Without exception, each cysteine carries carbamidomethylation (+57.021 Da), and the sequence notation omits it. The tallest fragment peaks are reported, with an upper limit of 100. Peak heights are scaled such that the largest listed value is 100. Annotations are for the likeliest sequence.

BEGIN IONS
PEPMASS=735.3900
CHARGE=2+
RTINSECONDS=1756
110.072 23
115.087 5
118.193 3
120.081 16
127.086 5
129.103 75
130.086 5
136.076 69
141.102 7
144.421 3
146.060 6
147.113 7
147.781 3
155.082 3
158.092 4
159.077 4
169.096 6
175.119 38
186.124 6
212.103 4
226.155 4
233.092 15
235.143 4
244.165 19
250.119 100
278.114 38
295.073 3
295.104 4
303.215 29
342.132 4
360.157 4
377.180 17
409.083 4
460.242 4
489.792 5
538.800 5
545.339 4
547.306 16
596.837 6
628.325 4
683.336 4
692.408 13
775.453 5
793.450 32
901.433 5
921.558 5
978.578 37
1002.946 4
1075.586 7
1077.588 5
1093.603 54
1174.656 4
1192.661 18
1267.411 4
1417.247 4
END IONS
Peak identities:
175.119 y1
303.215 y2
545.339 y4
692.408 y5
793.450 y6
921.558 y7
978.578 y8
489.792 y8 2+
1093.603 y9
547.306 y9 2+
1192.661 y10
596.837 y10 2+
278.114 b2
377.180 b3
158.092 y1-NH3
775.453 y6-H2O
1075.586 y9-H2O
538.800 y9-NH3 2+
1174.656 y10-H2O
360.157 b3-NH3
250.119 a2
186.124 internal-GK
120.081 F immonium
136.076 Y immonium
Putative peptide: NYVN[+0.9840]GKTFLEKR - 99%
PTMs: deamidation on N4
Elemental formula: C66H104N18O20
Monoisotopic mass: 1468.7674 Da
Precursor error: -1.3 ppm
Bond coverage: 9 of 11
From protein: Proteasome subunit alpha type-2 (PSMA2, P25787)
Taxon: Homo sapiens
Residues whose order the peaks leave open: N1-Y2, L9-E10

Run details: The sample analysed here came from Homo sapiens. Digest: trypsin. Fragmentation mode: HCD.